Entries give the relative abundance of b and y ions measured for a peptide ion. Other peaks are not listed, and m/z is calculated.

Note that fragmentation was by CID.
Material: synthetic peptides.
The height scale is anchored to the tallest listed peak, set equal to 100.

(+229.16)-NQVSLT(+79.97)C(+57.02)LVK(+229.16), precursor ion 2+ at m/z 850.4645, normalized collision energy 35
344.213 9 b(1)
376.276 53 y(1)
472.272 24 b(2)
475.344 16 y(2)
565.298 2 y(7)^2
571.340 42 b(3)
588.428 10 y(3)
658.372 6 b(4)
678.862 6 y(9)^2
748.459 100 y(4)
771.456 23 b(5)
929.473 9 y(5)
952.470 5 b(6)
1042.557 3 y(6)
1129.589 21 y(7)
1225.585 10 b(8)
1228.657 6 y(8)
1324.653 22 b(9)
1356.716 1 y(9)

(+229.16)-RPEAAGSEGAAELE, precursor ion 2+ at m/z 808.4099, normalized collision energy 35
261.145 2 y(2)
386.271 4 b(1)
449.751 1 b(7)^2
514.272 9 b(8)^2
542.783 5 b(9)^2
578.301 17 b(10)^2
612.367 5 b(3)
613.820 25 b(11)^2
678.341 100 b(12)^2
683.404 2 b(4)
734.883 44 b(13)^2
754.441 3 b(5)
898.494 2 b(7)
1004.453 1 y(11)
1027.537 6 b(8)
1084.558 3 b(9)
1155.596 4 b(10)
1226.633 5 b(11)
1230.548 3 y(13)
1355.675 5 b(12)

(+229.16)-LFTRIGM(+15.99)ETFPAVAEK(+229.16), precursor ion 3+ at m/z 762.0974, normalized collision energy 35
376.276 50 y(1)
422.260 17 y(6)^2
505.318 17 y(2)
576.355 50 y(3)
597.331 17 b(8)^2
647.855 33 b(9)^2
675.424 50 y(4)
712.868 17 y(11)^2
721.389 50 b(10)^2
746.461 33 y(5)
747.471 33 b(4)
805.434 33 b(12)^2
843.514 100 y(6)
854.968 33 b(13)^2
890.487 17 b(14)^2
955.008 33 b(15)^2
971.519 17 y(15)^2
1064.612 67 b(7)

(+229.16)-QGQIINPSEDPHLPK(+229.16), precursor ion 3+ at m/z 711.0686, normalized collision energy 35
358.229 2 b(1)
362.239 4 y(4)^2
376.276 13 y(1)
410.766 30 y(5)^2
468.279 1 y(6)^2
473.328 100 y(2)
543.309 6 b(3)
576.317 1 y(8)^2
586.413 21 y(3)
624.843 8 y(9)^2
656.393 8 b(4)
681.864 4 y(10)^2
723.471 3 y(4)
769.477 12 b(5)
773.397 46 b(12)^2
794.948 1 y(12)^2
820.524 12 y(5)
829.939 29 b(13)^2
858.978 1 y(13)^2
878.465 1 b(14)^2
883.520 21 b(6)
887.488 4 y(14)^2
935.551 2 y(6)
1067.605 2 b(8)
1196.647 6 b(9)
1248.679 1 y(9)
1311.674 50 b(10)

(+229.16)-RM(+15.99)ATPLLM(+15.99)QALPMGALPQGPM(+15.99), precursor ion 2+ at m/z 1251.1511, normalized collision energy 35
545.239 100 y(5)
658.323 14 y(6)
705.392 14 b(4)
915.528 14 b(6)
922.493 14 b(15)^2
979.035 43 b(16)^2
1014.475 57 y(10)
1028.612 29 b(7)
1091.591 57 b(18)^2
1120.102 71 b(19)^2
1127.559 29 y(11)
1168.628 29 b(20)^2
1175.648 43 b(8)
1198.596 43 y(12)
1487.828 71 b(11)
1796.911 14 y(17)
1957.063 71 b(16)

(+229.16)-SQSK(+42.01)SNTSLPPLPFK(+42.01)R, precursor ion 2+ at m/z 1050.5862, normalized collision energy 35
445.261 3 b(2)
532.293 3 b(3)
546.280 3 b(8)^2
548.829 1 y(9)^2
589.346 16 y(4)
602.822 2 b(9)^2
699.875 2 b(11)^2
702.430 8 y(5)
756.417 1 b(12)^2
789.430 5 b(5)
799.482 9 y(6)
804.943 2 b(13)^2
828.459 2 y(14)^2
878.478 5 b(14)^2
896.535 100 y(7)
903.473 11 b(6)
963.530 2 b(15)^2
1004.521 9 b(7)
1009.619 15 y(8)
1091.553 19 b(8)
1096.651 8 y(9)
1197.699 7 y(10)
1204.637 47 b(9)
1301.690 2 b(10)
1311.742 4 y(11)
1398.743 9 b(11)
1511.827 8 b(12)
1568.880 3 y(13)
1655.911 5 y(14)
1783.970 1 y(15)
1926.053 5 b(15)

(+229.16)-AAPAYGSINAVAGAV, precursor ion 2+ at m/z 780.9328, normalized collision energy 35
301.207 25 b(1)
317.182 25 y(4)
372.244 75 b(2)
540.334 50 b(4)
601.330 25 y(7)
703.398 100 b(5)
714.414 25 y(8)
858.468 25 y(10)
960.535 75 b(8)
1021.531 25 y(11)
1145.615 50 b(10)
1189.621 50 y(13)
1244.684 100 b(11)

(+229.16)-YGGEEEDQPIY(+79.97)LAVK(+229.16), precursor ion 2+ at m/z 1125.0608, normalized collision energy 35
376.276 19 y(1)
393.234 3 b(1)
450.255 2 b(2)
475.344 7 y(2)
507.276 2 b(3)
546.381 8 y(3)
636.319 9 b(4)
659.465 7 y(4)
765.362 12 b(5)
894.404 13 b(6)
900.437 1 y(13)^2
902.495 6 y(5)
1009.431 100 b(7)
1015.579 4 y(6)
1112.632 13 y(7)
1137.490 26 b(8)
1234.542 2 b(9)
1240.690 3 y(8)
1347.627 6 b(10)
1355.717 7 y(9)
1484.760 2 y(10)
1590.656 4 b(11)
1613.802 1 y(11)
1703.740 5 b(12)
1774.777 6 b(13)
1799.867 1 y(13)
1856.888 4 y(14)
1873.846 10 b(14)

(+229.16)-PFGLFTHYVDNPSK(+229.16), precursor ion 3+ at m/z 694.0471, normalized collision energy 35
280.684 1 y(3)^2
376.276 13 y(1)
463.308 10 y(2)
474.291 2 b(2)
515.290 83 b(7)^2
526.285 3 y(7)^2
531.313 3 b(3)
560.361 93 y(3)
594.814 8 y(8)^2
596.821 100 b(8)^2
644.397 10 b(4)
645.338 7 y(9)^2
646.355 61 b(9)^2
674.403 55 y(4)
703.869 50 b(10)^2
718.872 1 y(10)^2
760.890 95 b(11)^2
775.414 1 y(11)^2
789.430 46 y(5)
791.465 15 b(5)
803.925 1 y(12)^2
809.417 7 b(12)^2
852.933 5 b(13)^2
877.459 2 y(13)^2
888.499 34 y(6)
892.513 32 b(6)
1029.572 10 b(7)
1051.562 11 y(7)
1406.731 1 b(10)

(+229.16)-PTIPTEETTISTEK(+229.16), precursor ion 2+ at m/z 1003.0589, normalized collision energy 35
376.276 15 y(1)
428.271 21 b(2)
505.318 8 y(2)
541.355 42 b(3)
606.366 8 y(3)
693.398 22 y(4)
732.885 1 y(11)^2
739.455 3 b(5)
806.482 6 y(5)
839.951 1 y(13)^2
868.498 12 b(6)
907.530 6 y(6)
1008.577 3 y(7)
1098.588 2 b(8)
1137.620 13 y(8)
1199.636 6 b(9)
1266.663 4 y(9)
1312.720 6 b(10)
1367.710 3 y(10)
1399.752 2 b(11)
1464.763 100 y(11)
1577.847 5 y(12)
1629.842 6 b(13)